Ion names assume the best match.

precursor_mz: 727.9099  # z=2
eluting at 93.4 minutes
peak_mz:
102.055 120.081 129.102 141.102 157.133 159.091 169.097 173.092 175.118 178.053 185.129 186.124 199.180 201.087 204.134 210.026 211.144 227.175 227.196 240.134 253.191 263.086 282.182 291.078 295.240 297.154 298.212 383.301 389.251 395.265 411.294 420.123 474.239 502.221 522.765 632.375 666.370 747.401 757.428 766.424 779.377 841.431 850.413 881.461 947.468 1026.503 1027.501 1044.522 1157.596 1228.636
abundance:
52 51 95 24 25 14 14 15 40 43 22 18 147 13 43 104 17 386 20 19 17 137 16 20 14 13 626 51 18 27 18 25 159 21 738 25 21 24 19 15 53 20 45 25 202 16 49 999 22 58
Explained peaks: {"175.118": "y1", "779.377": "y8", "850.413": "y9", "947.468": "y10", "474.239": "y10 2+", "1044.522": "y11", "522.765": "y11 2+", "1157.596": "y12", "1228.636": "y13", "227.175": "b2", "298.212": "b3", "411.294": "b4", "1026.503": "y11-H2O", "1027.501": "y11-NH3", "199.180": "a2", "383.301": "a4", "141.102": "internal-PA-CO", "157.133": "internal-IA-CO", "169.097": "internal-PA", "185.129": "internal-IA", "211.144": "internal-LP", "282.182": "internal-ALP", "395.265": "internal-IALP", "120.081": "immonium F"}
Putative peptide: LIALPPAGGNAGTFR, probability 0.99
Elemental formula: C66H107N19O18
Calculated monoisotopic mass: 1453.8041 Da
Precursor error: +0.8 ppm
Bonds covered: 7 of 14
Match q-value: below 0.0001
Protein match: AMB antimetabolite synthetase AmbE (ambE, Q9I1H3)
Location: 1887-1901
Taxon: Pseudomonas aeruginosa
Order not shown by the fragments: G8-F14

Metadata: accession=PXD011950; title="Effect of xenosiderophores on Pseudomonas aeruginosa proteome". The sample material stems from Pseudomonas aeruginosa PAO1. The sample: strain: PAO1; material: cell lysate; medium: iron-starvation medium. Enzyme used for proteolysis: trypsin. Acquisition instrument: Q Exactive.